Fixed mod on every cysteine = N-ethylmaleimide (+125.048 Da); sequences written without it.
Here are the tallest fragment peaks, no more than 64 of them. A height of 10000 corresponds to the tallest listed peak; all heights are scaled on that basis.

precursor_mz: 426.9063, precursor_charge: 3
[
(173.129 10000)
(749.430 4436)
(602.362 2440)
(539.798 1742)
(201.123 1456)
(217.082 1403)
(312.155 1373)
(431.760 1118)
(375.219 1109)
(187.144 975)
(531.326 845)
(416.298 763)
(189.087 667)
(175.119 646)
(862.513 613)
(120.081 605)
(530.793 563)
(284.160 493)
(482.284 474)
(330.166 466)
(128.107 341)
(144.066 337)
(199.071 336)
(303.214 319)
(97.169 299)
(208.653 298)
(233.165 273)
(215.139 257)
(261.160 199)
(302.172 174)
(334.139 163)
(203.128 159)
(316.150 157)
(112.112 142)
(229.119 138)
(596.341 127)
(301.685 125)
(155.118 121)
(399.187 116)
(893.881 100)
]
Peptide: SLDTIFADLKR
Confidence in the match: 0.99
Other candidates: -
Formula: C57H95N15O18 | Calculated mass: 1277.6980 Da | Error: -0.7 ppm | Bonds covered: 10 of 10 | Residues the ladder does not order: none
Peak identities: 120.08 Imm-F; 173.13 a2; 175.12 y1; 187.14 TI-28 internal; 189.09 DT-28 internal; 199.07 DT-18 internal; 201.12 b2; 208.65 y3(2+); 215.14 TI internal; 217.08 DT internal; 229.12 LD internal; 233.17 IF-28 internal; 261.16 IF internal; 301.69 y5(2+); 303.21 y2; 312.16 LDT-18 internal; 316.15 b3; 330.17 LDT internal; 334.14 FAD internal; 375.22 y6(2+); 399.19 b4-18; 416.30 y3; 431.76 y7(2+); 482.28 y8(2+); 530.79 y9-18(2+); 531.33 y4; 539.80 y9(2+); 596.34 y10(2+); 602.36 y5; 749.43 y6; 862.51 y7

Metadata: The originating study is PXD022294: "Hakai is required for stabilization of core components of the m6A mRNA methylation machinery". Source organism: Drosophila melanogaster. Conditions of this sample: strain: S2R+; material: cells; genotype: control knockdown (lacZ dsRNA). Protease: trypsin. The measurements used Q Exactive Plus as the mass spectrometer and HCD for fragmentation.